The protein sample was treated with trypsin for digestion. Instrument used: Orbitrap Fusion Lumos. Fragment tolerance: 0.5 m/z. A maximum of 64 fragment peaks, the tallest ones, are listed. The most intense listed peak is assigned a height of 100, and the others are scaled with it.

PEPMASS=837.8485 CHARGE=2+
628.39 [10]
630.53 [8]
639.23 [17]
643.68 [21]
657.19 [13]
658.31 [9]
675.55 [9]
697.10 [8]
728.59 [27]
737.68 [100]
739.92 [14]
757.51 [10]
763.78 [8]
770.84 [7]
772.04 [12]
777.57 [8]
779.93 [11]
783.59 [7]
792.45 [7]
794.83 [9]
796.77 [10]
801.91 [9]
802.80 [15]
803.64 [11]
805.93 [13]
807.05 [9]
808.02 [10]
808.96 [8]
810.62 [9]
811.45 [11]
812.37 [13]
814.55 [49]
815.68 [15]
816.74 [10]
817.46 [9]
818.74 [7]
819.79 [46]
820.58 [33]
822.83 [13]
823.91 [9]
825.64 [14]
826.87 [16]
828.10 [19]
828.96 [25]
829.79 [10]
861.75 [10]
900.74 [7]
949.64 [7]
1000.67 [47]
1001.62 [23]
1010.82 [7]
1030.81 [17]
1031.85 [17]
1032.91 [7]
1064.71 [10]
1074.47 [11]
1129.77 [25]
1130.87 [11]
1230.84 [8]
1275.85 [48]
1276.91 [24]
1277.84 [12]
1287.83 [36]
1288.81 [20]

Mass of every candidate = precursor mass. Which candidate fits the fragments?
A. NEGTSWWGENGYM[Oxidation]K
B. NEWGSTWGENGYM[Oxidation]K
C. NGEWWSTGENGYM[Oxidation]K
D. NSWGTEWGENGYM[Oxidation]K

D, which is NSWGTEWGENGYM[Oxidation]K.

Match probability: 0.99
Fragment matches: 628.39 y5, 675.55 b6, 737.68 y12++, 757.51 y6, 814.55 y7, 815.68 y7 13C, 828.96 prec-H2O++, 861.75 b7, 900.74 b8-H2O, 1000.67 y8, 1001.62 y8 13C, 1129.77 y9, 1130.87 y9 13C, 1230.84 y10, 1287.83 y11, 1288.81 y11 13C